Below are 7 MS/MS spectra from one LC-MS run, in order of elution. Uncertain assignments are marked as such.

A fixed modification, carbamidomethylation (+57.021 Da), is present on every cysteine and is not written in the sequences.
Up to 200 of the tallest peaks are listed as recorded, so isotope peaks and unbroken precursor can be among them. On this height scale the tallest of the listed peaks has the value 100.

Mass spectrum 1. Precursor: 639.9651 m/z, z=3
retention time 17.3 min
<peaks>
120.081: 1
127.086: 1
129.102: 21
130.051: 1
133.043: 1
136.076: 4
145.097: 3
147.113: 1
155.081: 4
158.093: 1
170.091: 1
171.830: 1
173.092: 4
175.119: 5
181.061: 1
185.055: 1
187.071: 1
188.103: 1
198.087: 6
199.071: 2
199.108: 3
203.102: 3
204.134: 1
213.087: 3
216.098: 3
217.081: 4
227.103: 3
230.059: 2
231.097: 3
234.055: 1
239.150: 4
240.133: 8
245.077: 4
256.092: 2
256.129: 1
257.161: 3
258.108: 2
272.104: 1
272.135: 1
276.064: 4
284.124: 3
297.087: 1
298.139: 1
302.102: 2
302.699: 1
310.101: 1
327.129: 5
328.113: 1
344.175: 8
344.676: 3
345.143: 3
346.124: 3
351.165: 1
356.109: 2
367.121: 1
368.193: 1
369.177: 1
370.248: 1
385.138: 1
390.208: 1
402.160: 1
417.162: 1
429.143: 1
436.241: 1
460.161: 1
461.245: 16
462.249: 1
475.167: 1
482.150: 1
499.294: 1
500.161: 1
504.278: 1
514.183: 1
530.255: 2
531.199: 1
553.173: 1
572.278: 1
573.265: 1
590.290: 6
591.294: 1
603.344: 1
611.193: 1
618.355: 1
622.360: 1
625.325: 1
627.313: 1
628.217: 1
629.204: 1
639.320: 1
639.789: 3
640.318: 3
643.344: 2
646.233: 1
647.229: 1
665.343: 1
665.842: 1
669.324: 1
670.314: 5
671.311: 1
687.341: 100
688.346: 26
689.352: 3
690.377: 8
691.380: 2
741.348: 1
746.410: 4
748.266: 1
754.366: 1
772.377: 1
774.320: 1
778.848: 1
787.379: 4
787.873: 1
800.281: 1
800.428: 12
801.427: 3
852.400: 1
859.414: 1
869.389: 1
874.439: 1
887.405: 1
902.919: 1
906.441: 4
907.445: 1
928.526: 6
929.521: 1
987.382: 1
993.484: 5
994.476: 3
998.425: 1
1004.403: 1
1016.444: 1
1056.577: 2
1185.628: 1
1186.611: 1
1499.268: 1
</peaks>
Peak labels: 175.119 = y1+ +R, 390.208 = y3+ +TN, 461.245 = y4+ +A, 590.290 = y5+ +E, 687.341 = y6+ +P, 344.175 = y6++, 800.428 = y7+ +I, 928.526 = y8+ +K, 1056.577 = y9+ +Q, 1185.628 = y10+ +E, 665.343 = y12++ +GS, 787.379 = y14++ +DE, 216.098 = b2+ +[Carbamyl]-AT, 345.143 = b3+ +E, 460.161 = b4+ +D, 646.233 = b6+ +EG, 158.093 = y1-NH3+, 272.135 = y2-NH3+, 572.278 = y5-H2O+, 573.265 = y5-NH3+, 669.324 = y6-H2O+, 670.314 = y6-NH3+, 198.087 = b2-H2O+, 327.129 = b3-H2O+, 628.217 = b6-H2O+, 188.103 = a2+, 145.097 = internal AT-CO, 155.081 = internal AT-H2O, 173.092 = internal AT, 187.071 = internal EG, 199.071 = internal SE-H2O, 199.108 = internal PE-CO, 203.102 = internal TE-CO, 213.087 = internal TE-H2O, 217.081 = internal SE, 227.103 = internal PE, 231.097 = internal TE, 245.077 = internal ED, 257.161 = internal QK, 258.108 = internal EQ, 298.139 = internal PEA, 328.113 = internal TED-H2O, 346.124 = internal TED, 370.248 = internal QKI, 402.160 = internal GSEQ, 475.167 = internal TEDE, 344.676 = y6++ isotope, 462.249 = y4+ isotope, 591.294 = y5+ isotope, 665.842 = y12++ isotope, 671.311 = y6-NH3+ isotope, 688.346 = y6+ isotope, 689.352 = y6+ 2nd isotope, 801.427 = y7+ isotope, 929.521 = y8+ isotope
Top hit: [Carbamyl]-ATEDEGSEQKIPEATNR, 0.85; or something else, 0.15
Error: +1.2 ppm
Intensity explained: 67%
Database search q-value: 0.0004
Order not fixed by the main ion series: A1-T2, T15-N16

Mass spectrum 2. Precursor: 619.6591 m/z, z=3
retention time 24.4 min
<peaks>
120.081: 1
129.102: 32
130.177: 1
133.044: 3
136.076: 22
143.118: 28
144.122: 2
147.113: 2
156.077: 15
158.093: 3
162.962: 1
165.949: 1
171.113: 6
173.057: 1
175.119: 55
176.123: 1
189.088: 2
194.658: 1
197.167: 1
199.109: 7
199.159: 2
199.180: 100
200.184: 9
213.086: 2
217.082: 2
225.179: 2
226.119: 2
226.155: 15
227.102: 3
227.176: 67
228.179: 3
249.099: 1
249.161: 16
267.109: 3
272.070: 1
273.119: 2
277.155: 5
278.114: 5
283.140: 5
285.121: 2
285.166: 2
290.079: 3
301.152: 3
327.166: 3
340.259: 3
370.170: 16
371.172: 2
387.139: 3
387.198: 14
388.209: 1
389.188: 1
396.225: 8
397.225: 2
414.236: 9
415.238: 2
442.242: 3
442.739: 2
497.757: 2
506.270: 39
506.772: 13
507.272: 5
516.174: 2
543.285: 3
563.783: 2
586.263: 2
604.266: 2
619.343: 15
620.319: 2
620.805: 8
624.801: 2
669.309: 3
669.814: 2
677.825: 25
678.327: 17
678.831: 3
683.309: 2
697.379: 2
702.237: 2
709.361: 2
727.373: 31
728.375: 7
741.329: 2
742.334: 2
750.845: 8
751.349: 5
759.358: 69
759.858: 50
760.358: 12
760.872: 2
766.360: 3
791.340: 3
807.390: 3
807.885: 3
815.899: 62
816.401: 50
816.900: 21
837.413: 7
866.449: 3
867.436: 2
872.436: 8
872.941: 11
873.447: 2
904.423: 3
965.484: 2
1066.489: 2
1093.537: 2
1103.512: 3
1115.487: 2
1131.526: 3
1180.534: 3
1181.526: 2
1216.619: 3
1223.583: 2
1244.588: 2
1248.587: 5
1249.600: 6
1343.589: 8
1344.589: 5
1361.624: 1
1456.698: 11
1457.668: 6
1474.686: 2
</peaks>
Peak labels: 175.119 = y1+ +R, 387.198 = y3+ +PD, 543.285 = y5+ +GV, 727.373 = y7+ +PS, 442.242 = y8++ +R, 506.270 = y9++ +Q, 677.825 = y12++ +S[Formyl]NN, 759.358 = y13++ +Y, 815.899 = y14++ +I, 872.436 = y15++ +L, 227.176 = b2+ +LL, 340.259 = b3+ +I, 158.093 = y1-NH3+, 273.119 = y2-NH3+, 370.170 = y3-NH3+, 709.361 = y7-H2O+, 866.449 = y8-NH3+, 497.757 = y9-NH3++, 669.309 = y12-NH3++, 750.845 = y13-NH3++, 807.390 = y14-NH3++, 199.180 = a2+, 213.086 = internal PD, 249.161 = internal IY-CO, 277.155 = internal IY, 285.166 = internal QR, 136.076 = Y immonium, 176.123 = y1+ isotope, 200.184 = a2+ isotope, 228.179 = b2+ isotope, 371.172 = y3-NH3+ isotope, 506.772 = y9++ isotope, 507.272 = y9++ 2nd isotope, 669.814 = y12-NH3++ isotope, 678.327 = y12++ isotope, 678.831 = y12++ 2nd isotope, 728.375 = y7+ isotope, 751.349 = y13-NH3++ isotope, 759.858 = y13++ isotope, 760.358 = y13++ 2nd isotope, 807.885 = y14-NH3++ isotope, 816.401 = y14++ isotope, 816.900 = y14++ 2nd isotope, 872.941 = y15++ isotope, 873.447 = y15++ 2nd isotope
Top hit: LLIYS[Formyl]NNQRPSGVPDR, 0.85; or something else, 0.15
Error: +0.8 ppm
Intensity explained: 71%
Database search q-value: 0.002
Order not fixed by the main ion series: S5-N7, P10-S11, G12-V13, P14-D15

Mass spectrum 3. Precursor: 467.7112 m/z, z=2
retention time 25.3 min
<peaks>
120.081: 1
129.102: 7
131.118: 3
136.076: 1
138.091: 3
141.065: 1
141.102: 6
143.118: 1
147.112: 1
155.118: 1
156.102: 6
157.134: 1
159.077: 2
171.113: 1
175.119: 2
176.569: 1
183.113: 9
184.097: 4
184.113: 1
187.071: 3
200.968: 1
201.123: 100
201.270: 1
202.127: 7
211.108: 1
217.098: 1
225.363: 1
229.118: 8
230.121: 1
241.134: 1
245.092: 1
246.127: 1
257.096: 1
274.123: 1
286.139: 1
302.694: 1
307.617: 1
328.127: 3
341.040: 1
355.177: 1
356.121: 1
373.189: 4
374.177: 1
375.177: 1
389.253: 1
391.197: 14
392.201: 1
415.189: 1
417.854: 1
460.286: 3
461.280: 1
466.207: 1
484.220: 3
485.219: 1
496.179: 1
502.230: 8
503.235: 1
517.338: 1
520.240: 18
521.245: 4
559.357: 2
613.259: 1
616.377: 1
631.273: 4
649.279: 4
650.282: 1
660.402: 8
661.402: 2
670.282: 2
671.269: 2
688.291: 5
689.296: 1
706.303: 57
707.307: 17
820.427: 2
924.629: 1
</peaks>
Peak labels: 147.112 = y1+ +K, 391.197 = y3+ +N[Ammonia-loss]F, 520.240 = y4+ +E, 649.279 = y5+ +E, 706.303 = y6+ +G, 229.118 = b2+ +DL, 286.139 = b3+ +G, 129.102 = y1-H2O+, 373.189 = y3-H2O+, 502.230 = y4-H2O+, 631.273 = y5-H2O+, 688.291 = y6-H2O+, 211.108 = b2-H2O+, 201.123 = a2+, 143.118 = internal LG-CO, 159.077 = internal GE-CO, 171.113 = internal LG, 187.071 = internal GE, 217.098 = internal N[Ammonia-loss]F-CO, 245.092 = internal N[Ammonia-loss]F, 120.081 = F immonium, 202.127 = a2+ isotope, 230.121 = b2+ isotope, 392.201 = y3+ isotope, 503.235 = y4-H2O+ isotope, 521.245 = y4+ isotope, 650.282 = y5+ isotope, 689.296 = y6-H2O+ isotope, 707.307 = y6+ isotope
Top hit: DLGEEN[Ammonia-loss]FK, 0.75; or something else, 0.25

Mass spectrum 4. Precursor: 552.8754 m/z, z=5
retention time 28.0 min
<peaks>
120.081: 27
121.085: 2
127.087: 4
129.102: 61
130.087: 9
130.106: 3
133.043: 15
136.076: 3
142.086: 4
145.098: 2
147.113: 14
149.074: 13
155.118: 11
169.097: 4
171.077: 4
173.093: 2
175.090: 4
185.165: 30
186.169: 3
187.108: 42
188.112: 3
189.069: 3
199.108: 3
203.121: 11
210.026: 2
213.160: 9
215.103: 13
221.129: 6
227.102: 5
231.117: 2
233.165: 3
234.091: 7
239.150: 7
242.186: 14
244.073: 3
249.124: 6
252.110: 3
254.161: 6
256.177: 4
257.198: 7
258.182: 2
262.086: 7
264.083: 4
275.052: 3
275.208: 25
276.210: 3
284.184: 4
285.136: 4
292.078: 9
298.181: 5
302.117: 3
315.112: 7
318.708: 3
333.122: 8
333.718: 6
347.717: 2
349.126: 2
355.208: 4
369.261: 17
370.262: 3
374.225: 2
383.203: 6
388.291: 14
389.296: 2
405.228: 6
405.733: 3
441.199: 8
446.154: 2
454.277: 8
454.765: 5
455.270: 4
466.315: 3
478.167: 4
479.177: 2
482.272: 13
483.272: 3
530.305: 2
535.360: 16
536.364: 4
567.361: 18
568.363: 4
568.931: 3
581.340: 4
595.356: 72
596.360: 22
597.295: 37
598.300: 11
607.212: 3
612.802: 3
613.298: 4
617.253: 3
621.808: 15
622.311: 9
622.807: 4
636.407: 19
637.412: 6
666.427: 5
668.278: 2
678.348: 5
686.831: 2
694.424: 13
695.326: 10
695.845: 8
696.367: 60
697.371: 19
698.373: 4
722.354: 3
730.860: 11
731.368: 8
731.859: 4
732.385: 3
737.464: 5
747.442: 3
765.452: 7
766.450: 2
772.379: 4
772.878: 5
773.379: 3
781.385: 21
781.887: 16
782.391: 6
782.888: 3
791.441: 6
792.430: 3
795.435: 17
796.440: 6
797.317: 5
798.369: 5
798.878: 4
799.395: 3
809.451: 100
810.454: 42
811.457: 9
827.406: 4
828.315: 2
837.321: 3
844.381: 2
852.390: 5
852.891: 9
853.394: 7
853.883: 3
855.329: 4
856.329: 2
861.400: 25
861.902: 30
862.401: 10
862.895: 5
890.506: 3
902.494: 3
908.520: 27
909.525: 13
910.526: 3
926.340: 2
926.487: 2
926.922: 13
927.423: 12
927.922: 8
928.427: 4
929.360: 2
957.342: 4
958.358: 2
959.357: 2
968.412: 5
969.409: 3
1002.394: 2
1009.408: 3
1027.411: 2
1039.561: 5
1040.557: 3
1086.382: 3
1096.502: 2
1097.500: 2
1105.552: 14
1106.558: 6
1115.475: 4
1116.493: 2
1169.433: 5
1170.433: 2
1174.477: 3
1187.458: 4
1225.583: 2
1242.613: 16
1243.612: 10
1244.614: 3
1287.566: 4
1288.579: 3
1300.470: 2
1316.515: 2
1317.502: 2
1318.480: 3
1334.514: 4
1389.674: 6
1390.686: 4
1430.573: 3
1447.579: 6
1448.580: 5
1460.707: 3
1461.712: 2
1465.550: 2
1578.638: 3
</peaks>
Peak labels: 147.113 = y1+ +K, 275.208 = y2+ +K, 388.291 = y3+ +L, 535.360 = y4+ +F, 636.407 = y5+ +T, 318.708 = y5++, 765.452 = y6+ +E, 1105.552 = y9+ +D[Dehydrated]NE, 1242.613 = y10+ +H, 621.808 = y10++, 1389.674 = y11+ +F, 1460.707 = y12+ +A, 730.860 = y12++, 781.385 = y13++ +T, 861.400 = y14++ +C, 926.922 = y15++ +M, 213.160 = b2+ +LV, 369.261 = b3+ +R, 466.315 = b4+ +P, 595.356 = b5+ +E, 298.181 = b5++, 694.424 = b6+ +V, 347.717 = b6++, 809.451 = b7+ +D, 405.228 = b7++, 908.520 = b8+ +V, 454.765 = b8++, 1039.561 = b9+ +M, 129.102 = y1-H2O+, 130.087 = y1-NH3+, 257.198 = y2-H2O+, 258.182 = y2-NH3+, 747.442 = y6-H2O+, 374.225 = y6-H2O++, 1225.583 = y10-NH3+, 612.802 = y10-H2O++, 613.298 = y10-NH3++, 686.831 = y11-NH3++, 722.354 = y12-NH3++, 772.379 = y13-H2O++, 772.878 = y13-NH3++, 852.390 = y14-H2O++, 852.891 = y14-NH3++, 791.441 = b7-H2O+, 792.430 = b7-NH3+, 890.506 = b8-H2O+, 185.165 = a2+, 567.361 = a5+, 666.427 = a6+, 145.098 = internal TA-CO, 173.093 = internal TA, 187.108 = internal VD-CO, 199.108 = internal PE-CO, 203.121 = internal VM-CO, 215.103 = internal VD, 221.129 = internal TF-CO, 227.102 = internal PE, 231.117 = internal VM, 234.091 = internal CT-CO, 242.186 = internal LK, 244.073 = internal CT-H2O, 249.124 = internal TF, 254.161 = internal RP, 256.177 = internal VR, 262.086 = internal CT, 264.083 = internal MC-CO, 285.136 = internal FH, 292.078 = internal MC, 315.112 = internal CTA-H2O, 333.122 = internal CTA, 349.126 = internal HD[Dehydrated]N, 383.203 = internal RPE, 441.199 = internal PEVD, 478.167 = internal HD[Dehydrated]NE, 482.272 = internal VRPE, 120.081 = F immonium, 133.043 = C(cam) immonium, 121.085 = F immonium isotope, 130.106 = y1-H2O+ isotope, 186.169 = a2+ isotope, 188.112 = internal VD-CO isotope, 276.210 = y2+ isotope, 370.262 = b3+ isotope, 389.296 = y3+ isotope, 405.733 = b7++ isotope, 455.270 = b8++ isotope, 483.272 = internal VRPE isotope, 536.364 = y4+ isotope, 568.363 = a5+ isotope, 596.360 = b5+ isotope, 622.311 = y10++ isotope, 622.807 = y10++ 2nd isotope, 637.412 = y5+ isotope, 731.368 = y12++ isotope, 766.450 = y6+ isotope, 773.379 = y13-NH3++ isotope, 781.887 = y13++ isotope, 782.391 = y13++ 2nd isotope, 782.888 = y13++ 3rd isotope, 810.454 = b7+ isotope, 811.457 = b7+ 2nd isotope, 853.394 = y14-NH3++ isotope, 861.902 = y14++ isotope, 862.401 = y14++ 2nd isotope, 909.525 = b8+ isotope, 910.526 = b8+ 2nd isotope, 927.423 = y15++ isotope, 927.922 = y15++ 2nd isotope, 928.427 = y15++ 3rd isotope, 1040.557 = b9+ isotope, 1106.558 = y9+ isotope, 1243.612 = y10+ isotope, 1244.614 = y10+ 2nd isotope, 1390.686 = y11+ isotope, 1461.712 = y12+ isotope
Top hit: LVRPEVDVMCTAFHD[Dehydrated]NEETFLKK, 0.65; or LVRPEVDVMCTAFHDNE[Dehydrated]ETFLKK, 0.25
The site of the modification is ambiguous.

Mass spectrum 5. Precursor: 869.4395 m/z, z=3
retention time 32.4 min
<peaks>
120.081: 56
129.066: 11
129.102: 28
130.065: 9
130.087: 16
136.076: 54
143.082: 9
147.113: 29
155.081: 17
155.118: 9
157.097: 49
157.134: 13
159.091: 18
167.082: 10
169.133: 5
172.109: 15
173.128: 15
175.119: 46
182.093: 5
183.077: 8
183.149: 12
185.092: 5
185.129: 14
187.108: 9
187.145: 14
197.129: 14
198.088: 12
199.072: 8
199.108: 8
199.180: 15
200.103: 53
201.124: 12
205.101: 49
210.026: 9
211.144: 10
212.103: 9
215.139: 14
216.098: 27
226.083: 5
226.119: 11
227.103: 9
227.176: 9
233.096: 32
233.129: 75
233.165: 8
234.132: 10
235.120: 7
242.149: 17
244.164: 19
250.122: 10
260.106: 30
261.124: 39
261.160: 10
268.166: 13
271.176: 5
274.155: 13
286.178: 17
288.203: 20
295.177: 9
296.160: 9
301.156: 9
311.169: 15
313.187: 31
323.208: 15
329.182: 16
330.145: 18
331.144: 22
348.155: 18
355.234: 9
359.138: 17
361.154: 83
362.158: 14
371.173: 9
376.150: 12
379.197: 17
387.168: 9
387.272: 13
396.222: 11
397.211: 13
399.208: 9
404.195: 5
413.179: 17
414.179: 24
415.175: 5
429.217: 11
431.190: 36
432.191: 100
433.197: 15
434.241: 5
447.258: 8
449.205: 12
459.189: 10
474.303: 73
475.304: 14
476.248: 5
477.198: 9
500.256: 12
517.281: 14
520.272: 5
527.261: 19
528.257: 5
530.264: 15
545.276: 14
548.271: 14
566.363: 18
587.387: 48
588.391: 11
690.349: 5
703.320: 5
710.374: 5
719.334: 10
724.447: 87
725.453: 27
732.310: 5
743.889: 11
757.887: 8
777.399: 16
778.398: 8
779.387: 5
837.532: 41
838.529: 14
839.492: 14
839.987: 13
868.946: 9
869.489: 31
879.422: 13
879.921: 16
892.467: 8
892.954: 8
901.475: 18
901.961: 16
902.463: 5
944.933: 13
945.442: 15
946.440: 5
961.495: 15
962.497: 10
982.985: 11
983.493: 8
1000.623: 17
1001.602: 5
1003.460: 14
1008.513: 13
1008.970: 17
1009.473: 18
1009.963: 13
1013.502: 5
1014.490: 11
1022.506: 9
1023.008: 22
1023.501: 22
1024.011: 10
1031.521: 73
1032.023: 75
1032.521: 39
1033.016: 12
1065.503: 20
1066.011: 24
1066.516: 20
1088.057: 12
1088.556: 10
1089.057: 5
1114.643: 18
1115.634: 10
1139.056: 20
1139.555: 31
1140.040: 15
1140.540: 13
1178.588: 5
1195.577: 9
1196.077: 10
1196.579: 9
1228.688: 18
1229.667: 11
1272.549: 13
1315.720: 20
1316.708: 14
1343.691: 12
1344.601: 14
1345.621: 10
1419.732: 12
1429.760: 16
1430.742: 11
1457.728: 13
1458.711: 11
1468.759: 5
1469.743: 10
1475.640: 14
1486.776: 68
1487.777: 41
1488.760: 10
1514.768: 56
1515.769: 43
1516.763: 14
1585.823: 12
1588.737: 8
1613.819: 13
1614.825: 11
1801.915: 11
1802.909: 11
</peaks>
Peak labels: 175.119 = y1+ +R, 288.203 = y2+ +L, 387.272 = y3+ +V, 474.303 = y4+ +S, 587.387 = y5+ +L, 724.447 = y6+ +H, 837.532 = y7+ +L, 1114.643 = y9+ +NY, 1228.688 = y10+ +N, 1315.720 = y11+ +S, 1429.760 = y12+ +N, 1486.776 = y13+ +G, 743.889 = y13++, 1801.915 = y16+ +S[Formyl]TV, 1031.521 = y18++ +PY, 1088.057 = y19++ +L, 233.096 = b2+ +TM, 361.154 = b3+ +Q, 432.191 = b4+ +A, 545.276 = b5+ +L, 271.176 = y2-NH3+, 1468.759 = y13-H2O+, 1469.743 = y13-NH3+, 892.954 = y16-NH3++, 1023.008 = y18-NH3++, 414.179 = b4-H2O+, 527.261 = b5-H2O+, 1003.460 = b9-H2O+, 1475.640 = b14-NH3+, 205.101 = a2+, 404.195 = a4+, 517.281 = a5+, 129.102 = internal VG-CO, 157.097 = internal VG, 157.134 = internal AL-CO, 172.109 = internal QA-CO, 173.128 = internal TV-CO, 183.149 = internal LP-CO, 185.129 = internal AL, 187.108 = internal SV, 200.103 = internal QA, 201.124 = internal TV, 211.144 = internal LP, 233.129 = internal PY-CO, 260.106 = internal MQ, 261.124 = internal PY, 313.187 = internal QAL, 331.144 = internal MQA, 376.150 = internal PYS[Formyl], 477.198 = internal PYS[Formyl]T, 528.257 = internal NYLH, 136.076 = Y immonium, 234.132 = internal PY-CO isotope, 362.158 = b3+ isotope, 433.197 = b4+ isotope, 475.304 = y4+ isotope, 588.391 = y5+ isotope, 725.453 = y6+ isotope, 838.529 = y7+ isotope, 1023.501 = y18-NH3++ isotope, 1024.011 = y18-NH3++ 2nd isotope, 1032.023 = y18++ isotope, 1032.521 = y18++ 2nd isotope, 1033.016 = y18++ 3rd isotope, 1088.556 = y19++ isotope, 1089.057 = y19++ 2nd isotope, 1487.777 = y13+ isotope, 1802.909 = y16+ isotope
Top hit: TMQALPYS[Formyl]TVGNSNNYLHLSVLR, 0.55; or TMQALPYST[Formyl]VGNSNNYLHLSVLR, 0.35; or something else, 0.10
The site of the modification is ambiguous.

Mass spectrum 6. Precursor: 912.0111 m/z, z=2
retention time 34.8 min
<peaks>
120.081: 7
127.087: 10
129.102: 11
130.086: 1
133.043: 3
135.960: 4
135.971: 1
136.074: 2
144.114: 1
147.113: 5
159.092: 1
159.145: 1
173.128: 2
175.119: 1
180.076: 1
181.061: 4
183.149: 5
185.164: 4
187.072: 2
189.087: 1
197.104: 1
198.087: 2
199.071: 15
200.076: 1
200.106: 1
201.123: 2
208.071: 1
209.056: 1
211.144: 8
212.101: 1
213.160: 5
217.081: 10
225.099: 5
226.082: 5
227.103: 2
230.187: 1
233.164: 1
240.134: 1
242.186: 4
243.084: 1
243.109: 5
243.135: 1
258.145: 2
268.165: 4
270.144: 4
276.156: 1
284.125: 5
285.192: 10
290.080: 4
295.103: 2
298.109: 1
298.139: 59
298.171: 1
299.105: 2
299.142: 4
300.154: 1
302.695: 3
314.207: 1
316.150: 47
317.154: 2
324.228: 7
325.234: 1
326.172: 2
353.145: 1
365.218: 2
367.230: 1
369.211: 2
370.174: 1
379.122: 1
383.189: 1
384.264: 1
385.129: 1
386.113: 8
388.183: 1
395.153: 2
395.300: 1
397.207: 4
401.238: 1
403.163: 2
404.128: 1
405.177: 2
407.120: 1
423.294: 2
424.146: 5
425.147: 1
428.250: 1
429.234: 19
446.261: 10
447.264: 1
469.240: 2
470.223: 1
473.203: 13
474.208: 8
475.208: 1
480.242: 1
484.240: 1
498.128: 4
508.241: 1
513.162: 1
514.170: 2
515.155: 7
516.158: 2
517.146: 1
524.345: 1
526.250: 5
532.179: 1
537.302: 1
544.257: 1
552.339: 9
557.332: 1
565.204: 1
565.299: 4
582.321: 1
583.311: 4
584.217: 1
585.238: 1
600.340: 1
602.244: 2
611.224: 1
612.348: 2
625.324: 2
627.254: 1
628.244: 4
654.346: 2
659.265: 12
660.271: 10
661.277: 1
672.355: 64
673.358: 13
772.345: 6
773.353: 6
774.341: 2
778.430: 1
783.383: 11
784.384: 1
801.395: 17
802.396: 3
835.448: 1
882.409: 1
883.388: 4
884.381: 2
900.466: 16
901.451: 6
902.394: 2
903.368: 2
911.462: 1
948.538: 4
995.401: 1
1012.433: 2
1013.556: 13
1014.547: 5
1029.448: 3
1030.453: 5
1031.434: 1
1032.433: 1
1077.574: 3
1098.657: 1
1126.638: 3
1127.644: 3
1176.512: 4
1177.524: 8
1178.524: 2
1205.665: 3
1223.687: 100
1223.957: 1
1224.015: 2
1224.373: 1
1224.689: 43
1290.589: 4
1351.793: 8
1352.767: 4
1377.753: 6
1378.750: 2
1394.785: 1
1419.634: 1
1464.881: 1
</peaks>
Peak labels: 147.113 = y1+ +K, 276.156 = y2+ +E, 446.261 = y4+ +GL, 672.355 = y6+ +PE, 801.395 = y7+ +E, 900.466 = y8+ +V, 1013.556 = y9+ +L, 1126.638 = y10+ +L, 1223.687 = y11+ +P, 612.348 = y11++, 1394.785 = y12+ +K[Carbamyl], 217.081 = b2+ +DT, 316.150 = b3+ +V, 429.234 = b4+ +I, 600.340 = b5+ +K[Carbamyl], 1377.753 = b12+, 129.102 = y1-H2O+, 130.086 = y1-NH3+, 258.145 = y2-H2O+, 428.250 = y4-H2O+, 654.346 = y6-H2O+, 783.383 = y7-H2O+, 199.071 = b2-H2O+, 298.139 = b3-H2O+, 582.321 = b5-H2O+, 583.311 = b5-NH3+, 189.087 = a2+, 401.238 = a4+, 173.128 = internal TV-CO, 183.149 = internal PL-CO, 185.164 = internal VI-CO, 187.072 = internal EG, 201.123 = internal TV, 211.144 = internal PL, 213.160 = internal VI, 227.103 = internal EP, 243.135 = internal LE, 284.125 = internal PEG, 285.192 = internal IK[Carbamyl], 300.154 = internal EGL, 314.207 = internal TVI, 324.228 = internal PLL, 326.172 = internal VEP, 397.207 = internal PEGL, 423.294 = internal PLLV, 526.250 = internal PEGLE, 552.339 = internal PLLVE, 200.076 = b2-H2O+ isotope, 299.142 = b3-H2O+ isotope, 317.154 = b3+ isotope, 325.234 = internal PLL isotope, 447.264 = y4+ isotope, 673.358 = y6+ isotope, 784.384 = y7-H2O+ isotope, 802.396 = y7+ isotope, 1127.644 = y10+ isotope, 1378.750 = b12+ isotope
Top hit: DTVIK[Carbamyl]PLLVEPEGLEK, 0.90
Error: -0.6 ppm
Intensity explained: 60%
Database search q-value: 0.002
Order not fixed by the main ion series: D1-T2, P11-E12, G13-L14

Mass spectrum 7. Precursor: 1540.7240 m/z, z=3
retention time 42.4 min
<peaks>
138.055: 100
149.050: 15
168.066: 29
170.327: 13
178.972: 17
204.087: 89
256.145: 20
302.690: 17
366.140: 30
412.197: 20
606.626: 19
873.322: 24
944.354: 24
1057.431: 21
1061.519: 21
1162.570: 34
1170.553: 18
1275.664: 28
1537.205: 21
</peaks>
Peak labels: 1061.519 = y9+, 1162.570 = y10+ +T, 1275.664 = y11+ +L, 873.322 = b7+, 944.354 = b8+ +A, 1057.431 = b9+ +L, 412.197 = internal PWQ
Top hit: DGECPWQALLINEENEGFCGGTILSEFYILTAAHCLYQAK via the M+2 peak, 0.55; or something else, 0.45

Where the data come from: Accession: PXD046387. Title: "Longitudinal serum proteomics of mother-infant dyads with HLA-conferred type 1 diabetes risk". In terms of species, the sample is from Homo sapiens. Experimental condition: material: serum; clinical group: HLA-conferred type 1 diabetes risk. enzyme=trypsin. Instrument: Q Exactive HF, HCD.